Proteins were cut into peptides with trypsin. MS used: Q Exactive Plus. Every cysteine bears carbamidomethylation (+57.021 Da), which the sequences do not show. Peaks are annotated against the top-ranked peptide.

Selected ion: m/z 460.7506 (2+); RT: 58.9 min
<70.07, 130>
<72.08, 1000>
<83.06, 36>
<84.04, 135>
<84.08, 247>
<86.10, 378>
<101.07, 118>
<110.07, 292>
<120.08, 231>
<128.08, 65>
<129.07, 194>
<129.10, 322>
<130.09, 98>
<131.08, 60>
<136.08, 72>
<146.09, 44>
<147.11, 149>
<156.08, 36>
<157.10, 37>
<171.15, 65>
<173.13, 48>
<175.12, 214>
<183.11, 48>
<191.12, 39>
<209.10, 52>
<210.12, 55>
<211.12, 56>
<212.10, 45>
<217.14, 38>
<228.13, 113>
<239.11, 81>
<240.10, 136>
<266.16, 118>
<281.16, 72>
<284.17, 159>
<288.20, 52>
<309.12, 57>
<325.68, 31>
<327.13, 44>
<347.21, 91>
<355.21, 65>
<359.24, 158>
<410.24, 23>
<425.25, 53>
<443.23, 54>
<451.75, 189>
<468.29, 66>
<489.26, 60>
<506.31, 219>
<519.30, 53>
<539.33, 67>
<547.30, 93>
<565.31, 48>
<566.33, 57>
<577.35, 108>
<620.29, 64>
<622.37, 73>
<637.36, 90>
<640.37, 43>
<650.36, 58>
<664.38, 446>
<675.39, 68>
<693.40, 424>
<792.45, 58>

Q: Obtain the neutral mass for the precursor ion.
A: Take the m/z, subtract 1.00728, multiply what remains by 2, and you get 919.487 Da.

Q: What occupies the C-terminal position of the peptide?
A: That is arginine (R).

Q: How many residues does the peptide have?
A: Peptide length = 8 residues.

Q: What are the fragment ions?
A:
m/z 175.12: y1+ +R
m/z 288.20: y2+ +L
m/z 359.24: y3+ +A
m/z 506.31: y4+ +F
m/z 577.35: y5+ +A
m/z 664.38: y6+ +S
m/z 792.45: y7+ +Q
m/z 239.11: b2-H2O+
m/z 240.10: b2-NH3+
m/z 327.13: b3-NH3+
m/z 101.07: a1+
m/z 451.75: parent-H2O++
m/z 84.04: Imm-Q-NH3
m/z 86.10: Imm-L/I
m/z 120.08: Imm-F

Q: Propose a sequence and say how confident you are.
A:
1. QQSAFALR | confident, 99%

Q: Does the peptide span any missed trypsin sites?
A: None.

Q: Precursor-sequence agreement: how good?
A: That is an error of -1.0 ppm, since the calculated m/z is 460.7511.

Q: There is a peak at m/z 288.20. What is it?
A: The peak at m/z 288.20 is the ion y2+, which here means the last 2 residues (LR), charge 1+.

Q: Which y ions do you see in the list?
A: y1, y2, y3, y4, y5, y6 and y7.